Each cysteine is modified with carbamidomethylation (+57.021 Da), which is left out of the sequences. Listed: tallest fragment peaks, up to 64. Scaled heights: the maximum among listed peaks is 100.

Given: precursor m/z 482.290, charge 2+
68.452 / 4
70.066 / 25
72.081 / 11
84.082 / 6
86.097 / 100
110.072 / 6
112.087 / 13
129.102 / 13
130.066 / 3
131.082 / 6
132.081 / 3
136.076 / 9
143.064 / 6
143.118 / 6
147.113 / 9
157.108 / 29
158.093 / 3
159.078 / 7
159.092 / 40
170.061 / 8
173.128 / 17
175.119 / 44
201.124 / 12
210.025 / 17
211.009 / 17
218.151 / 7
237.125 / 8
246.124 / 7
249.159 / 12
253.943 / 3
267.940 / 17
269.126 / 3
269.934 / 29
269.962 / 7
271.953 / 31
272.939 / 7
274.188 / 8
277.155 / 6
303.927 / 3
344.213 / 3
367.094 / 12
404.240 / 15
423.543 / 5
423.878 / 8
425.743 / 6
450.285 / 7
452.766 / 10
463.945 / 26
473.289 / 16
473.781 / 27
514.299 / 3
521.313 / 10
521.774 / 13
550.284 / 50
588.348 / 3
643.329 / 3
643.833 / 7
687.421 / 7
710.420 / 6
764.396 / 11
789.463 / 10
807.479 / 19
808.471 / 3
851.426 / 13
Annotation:
* 70.066 = imm. P
* 72.081 = imm. V
* 86.097 = imm. L/I
* 112.087 = imm. R-NH3
* 157.108 = y(1)-H2O
* 158.093 = y(1)-NH3
* 175.119 = y(1)
* 404.240 = y(7) 2+
* 450.285 = b(4)
* 473.289 = precursor-H2O 2+
* 473.781 = precursor-NH3 2+
* 514.299 = y(4)
* 710.420 = y(6)
* 789.463 = b(7)
* 807.479 = y(7)
Top hit: RPPVPLER (highly likely, 95%)
Mods: none; Bond coverage: 4 of 7; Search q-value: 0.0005; Source protein: Protein translocase subunit SecD (secD, Q9HXI1); Protein positions: 307-314; Protein's organism: Pseudomonas aeruginosa; Precursor neutral mass: 962.565 Da

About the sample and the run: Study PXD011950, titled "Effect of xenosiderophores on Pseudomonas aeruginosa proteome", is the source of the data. Taxonomy: Pseudomonas aeruginosa PAO1. Sample details: strain: PAO1; material: cell lysate; medium: iron-starvation medium. Digestion of the proteins employed trypsin. Analysis was carried out on Q Exactive.